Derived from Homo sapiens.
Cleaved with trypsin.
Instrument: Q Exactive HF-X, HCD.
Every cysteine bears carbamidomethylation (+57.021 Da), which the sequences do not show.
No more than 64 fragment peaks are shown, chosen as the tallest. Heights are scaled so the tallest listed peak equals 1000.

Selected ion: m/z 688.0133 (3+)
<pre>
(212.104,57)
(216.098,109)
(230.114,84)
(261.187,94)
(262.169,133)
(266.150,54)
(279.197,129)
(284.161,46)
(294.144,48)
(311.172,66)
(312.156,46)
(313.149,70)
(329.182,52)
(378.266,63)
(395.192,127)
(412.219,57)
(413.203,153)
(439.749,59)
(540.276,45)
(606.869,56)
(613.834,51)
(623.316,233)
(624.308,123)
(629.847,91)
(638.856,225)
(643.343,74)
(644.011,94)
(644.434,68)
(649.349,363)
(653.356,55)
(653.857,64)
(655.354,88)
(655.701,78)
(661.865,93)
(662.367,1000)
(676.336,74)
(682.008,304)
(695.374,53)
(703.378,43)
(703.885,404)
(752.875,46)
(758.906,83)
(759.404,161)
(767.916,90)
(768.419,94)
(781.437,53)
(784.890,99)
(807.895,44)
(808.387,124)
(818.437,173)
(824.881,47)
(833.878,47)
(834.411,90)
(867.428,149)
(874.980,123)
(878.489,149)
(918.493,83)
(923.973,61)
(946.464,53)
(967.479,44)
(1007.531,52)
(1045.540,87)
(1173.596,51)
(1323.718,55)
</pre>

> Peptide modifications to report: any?
Yes. To report: phosphorylation on T6, a heavy SILAC label on R9 and a SILAC label on K18.

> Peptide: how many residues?
It has 18 residues.

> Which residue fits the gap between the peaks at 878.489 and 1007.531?
A difference of 129.042 is observed; it matches glutamate (E), residue mass 129.043.

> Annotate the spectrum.
mz,ion
212.104,internal TQ-H2O
216.098,b2
230.114,internal TQ
261.187,y2-H2O
262.169,y2-NH3
279.197,y2
311.172,b3-H2O
312.156,b3-NH3
329.182,b3
378.266,y3
412.219,b4-H2O
413.203,b4-NH3
439.749,y8^2
540.276,b5-H2O
613.834,y11^2
653.356,y12-H2O^2
653.857,y12-NH3^2
655.354,parent-H3PO4^3
662.367,y12^2
682.008,parent-H2O^3
703.885,y13-H3PO4^2
752.875,y13^2
767.916,y14-H3PO4^2
768.419,y14-H3PO4^2 M+1
781.437,y7
807.895,y14-H2O^2
808.387,y14-NH3^2
818.437,y15-H3PO4^2
833.878,b15-H2O^2
867.428,y15^2
874.980,y16-H3PO4^2
878.489,y8
918.493,y17-H3PO4^2
923.973,y16^2
967.479,y17^2
1007.531,y9
1323.718,y12

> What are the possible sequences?
QSLTQT[Phospho]PGR[Label:13C(6)]EPSTSQVQK[Label:2H(4)] (prob. 99%)

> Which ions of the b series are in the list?
b2 and b3.